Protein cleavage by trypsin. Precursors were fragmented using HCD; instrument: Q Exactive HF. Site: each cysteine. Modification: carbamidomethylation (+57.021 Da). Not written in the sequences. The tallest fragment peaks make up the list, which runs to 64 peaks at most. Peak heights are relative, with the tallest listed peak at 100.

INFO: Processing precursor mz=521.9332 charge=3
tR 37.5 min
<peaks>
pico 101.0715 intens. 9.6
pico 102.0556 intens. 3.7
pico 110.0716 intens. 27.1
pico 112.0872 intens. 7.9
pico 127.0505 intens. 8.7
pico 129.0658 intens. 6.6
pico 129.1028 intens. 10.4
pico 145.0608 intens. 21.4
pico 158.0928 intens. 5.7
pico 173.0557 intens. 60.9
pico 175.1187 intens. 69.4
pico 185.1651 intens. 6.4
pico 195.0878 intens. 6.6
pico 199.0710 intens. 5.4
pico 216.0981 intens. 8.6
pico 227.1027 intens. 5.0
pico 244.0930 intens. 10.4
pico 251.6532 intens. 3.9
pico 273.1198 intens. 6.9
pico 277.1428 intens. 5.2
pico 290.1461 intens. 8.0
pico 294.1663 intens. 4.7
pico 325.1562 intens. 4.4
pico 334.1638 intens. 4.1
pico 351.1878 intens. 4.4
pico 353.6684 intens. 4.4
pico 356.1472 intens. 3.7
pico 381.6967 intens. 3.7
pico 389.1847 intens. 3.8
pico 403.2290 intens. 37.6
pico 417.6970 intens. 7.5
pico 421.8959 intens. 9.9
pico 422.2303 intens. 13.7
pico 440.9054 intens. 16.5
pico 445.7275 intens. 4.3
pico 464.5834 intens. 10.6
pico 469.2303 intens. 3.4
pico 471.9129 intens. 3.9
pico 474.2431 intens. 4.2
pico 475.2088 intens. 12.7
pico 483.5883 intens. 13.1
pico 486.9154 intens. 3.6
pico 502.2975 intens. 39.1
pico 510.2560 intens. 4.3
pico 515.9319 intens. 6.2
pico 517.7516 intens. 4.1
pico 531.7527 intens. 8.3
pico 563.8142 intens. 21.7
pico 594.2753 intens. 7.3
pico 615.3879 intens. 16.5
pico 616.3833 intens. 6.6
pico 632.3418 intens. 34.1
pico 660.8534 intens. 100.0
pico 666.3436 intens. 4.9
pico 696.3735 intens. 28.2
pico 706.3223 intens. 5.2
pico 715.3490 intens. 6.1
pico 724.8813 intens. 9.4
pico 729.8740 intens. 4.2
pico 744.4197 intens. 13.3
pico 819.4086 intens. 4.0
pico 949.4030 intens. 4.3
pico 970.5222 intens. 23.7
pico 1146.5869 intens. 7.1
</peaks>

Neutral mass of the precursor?
From (m/z − 1.00728) × 3 we get 1562.778 Da.

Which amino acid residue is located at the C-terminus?
Residue: arginine (R).

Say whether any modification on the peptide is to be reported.
The answer is no.

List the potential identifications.
DGAGHRPEELVIDR
ID confidence: very strong
Not ruled out: none

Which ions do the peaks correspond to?
101.0715 = internal GA-CO | 102.0556 = immonium E | 110.0716 = immonium H | 112.0872 = immonium R-NH3 | 129.0658 = internal GA | 145.0608 = a2 | 158.0928 = y1-NH3 | 173.0557 = b2 | 175.1187 = y1 | 195.0878 = internal GH | 216.0981 = a3 | 227.1027 = internal PE | 244.0930 = b3 | 251.6532 = y4^2 | 273.1198 = y2-NH3 | 290.1461 = y2 | 294.1663 = internal HR | 351.1878 = internal GHR | 356.1472 = internal PEE | 403.2290 = y3 | 440.9054 = y11^3 | 464.5834 = y12^3 | 469.2303 = internal PEEL | 475.2088 = b9^2 | 483.5883 = y13^3 | 502.2975 = y4 | 515.9319 = parent-H2O^3 | 531.7527 = b10^2 | 563.8142 = y9^2 | 594.2753 = b6 | 615.3879 = y5 | 632.3418 = y10^2 | 660.8534 = y11^2 | 696.3735 = y12^2 | 724.8813 = y13^2 | 744.4197 = y6 | 949.4030 = b9 | 970.5222 = y8